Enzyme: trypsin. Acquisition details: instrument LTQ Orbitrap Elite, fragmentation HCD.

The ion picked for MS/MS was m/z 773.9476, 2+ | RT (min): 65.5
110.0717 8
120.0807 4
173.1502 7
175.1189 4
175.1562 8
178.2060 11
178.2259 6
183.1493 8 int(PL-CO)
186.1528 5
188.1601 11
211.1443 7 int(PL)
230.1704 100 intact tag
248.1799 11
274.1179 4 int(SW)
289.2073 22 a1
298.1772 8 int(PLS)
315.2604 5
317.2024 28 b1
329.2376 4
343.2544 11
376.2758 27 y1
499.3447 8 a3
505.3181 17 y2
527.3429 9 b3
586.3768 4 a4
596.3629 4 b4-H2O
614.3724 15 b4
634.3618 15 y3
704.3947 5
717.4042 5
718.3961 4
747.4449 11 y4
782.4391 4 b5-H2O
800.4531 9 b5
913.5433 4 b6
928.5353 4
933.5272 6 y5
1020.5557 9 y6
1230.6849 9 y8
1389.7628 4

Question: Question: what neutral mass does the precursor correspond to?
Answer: 1545.881 Da, where the mass equals 2 times (m/z − 1.00728).

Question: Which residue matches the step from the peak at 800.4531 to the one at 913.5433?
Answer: gap=113.0902; residue=leucine or isoleucine (L/I); residue mass=113.0841

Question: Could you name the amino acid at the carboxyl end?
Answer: Lysine, i.e. K.

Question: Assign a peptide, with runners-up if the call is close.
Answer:
* (+229.16)-SPLSWIEEK(+229.16) - 99%

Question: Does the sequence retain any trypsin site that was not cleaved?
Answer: Zero.

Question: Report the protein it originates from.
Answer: Biliverdin reductase A (Blvra, Q9CY64), residues 210 to 218.

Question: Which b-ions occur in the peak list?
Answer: b1, b3, b4, b5 and b6.

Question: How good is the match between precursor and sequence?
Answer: Calculated m/z: 773.9477; error: -0.1 ppm.